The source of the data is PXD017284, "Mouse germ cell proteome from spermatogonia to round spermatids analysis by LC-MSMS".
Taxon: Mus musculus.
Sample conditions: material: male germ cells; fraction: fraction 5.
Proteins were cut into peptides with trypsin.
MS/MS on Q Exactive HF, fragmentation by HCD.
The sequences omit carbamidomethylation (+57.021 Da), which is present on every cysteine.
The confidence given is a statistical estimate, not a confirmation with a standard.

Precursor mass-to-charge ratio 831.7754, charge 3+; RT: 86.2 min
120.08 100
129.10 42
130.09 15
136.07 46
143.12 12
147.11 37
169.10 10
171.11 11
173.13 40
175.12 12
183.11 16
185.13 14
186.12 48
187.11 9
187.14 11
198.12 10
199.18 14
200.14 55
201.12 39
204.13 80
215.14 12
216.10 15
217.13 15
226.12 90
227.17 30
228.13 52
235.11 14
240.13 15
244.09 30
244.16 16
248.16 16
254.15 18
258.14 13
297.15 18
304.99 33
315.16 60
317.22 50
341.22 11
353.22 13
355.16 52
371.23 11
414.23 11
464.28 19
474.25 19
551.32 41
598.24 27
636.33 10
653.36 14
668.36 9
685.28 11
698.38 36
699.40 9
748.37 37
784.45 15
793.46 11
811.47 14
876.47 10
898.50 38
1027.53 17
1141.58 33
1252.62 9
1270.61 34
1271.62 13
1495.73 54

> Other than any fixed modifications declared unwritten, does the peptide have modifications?
No, none to report.

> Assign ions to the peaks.
147.11 = y1; 204.13 = y2; 317.22 = y3; 464.28 = y4; 551.32 = y5; 698.38 = y6; 811.47 = y7; 898.50 = y8; 1027.53 = y9; 1141.58 = y10; 1495.73 = y13; 748.37 = y13^2; 201.12 = b2; 315.16 = b3; 414.23 = b4; 784.45 = b8; 129.10 = y1-18; 130.09 = y1-17; 186.12 = y2-18; 187.11 = y2-17; 793.46 = y7-18; 1252.62 = y11-18; 183.11 = b2-18; 297.15 = b3-18; 653.36 = b7-18; 173.13 = a2; 143.12 = int(LG-28); 171.11 = int(LG); 187.14 = int(LT-28); 198.12 = int(PQ-28); 199.18 = int(LL-28); 215.14 = int(LT); 216.10 = int(TN); 226.12 = int(PQ); 227.17 = int(LL); 235.11 = int(FS); 240.13 = int(GSL-18); 244.09 = int(EN); 258.14 = int(GSL); 355.16 = int(PQE); 371.23 = int(GSLL); 598.24 = int(PQENE); 120.08 = F immonium

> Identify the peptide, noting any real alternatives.
VTNVGSLLLTPQENESLFSFLGK
Est. probability: 99%

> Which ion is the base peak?
What appears at m/z 120.08 is F immonium, namely the immonium ion of phenylalanine.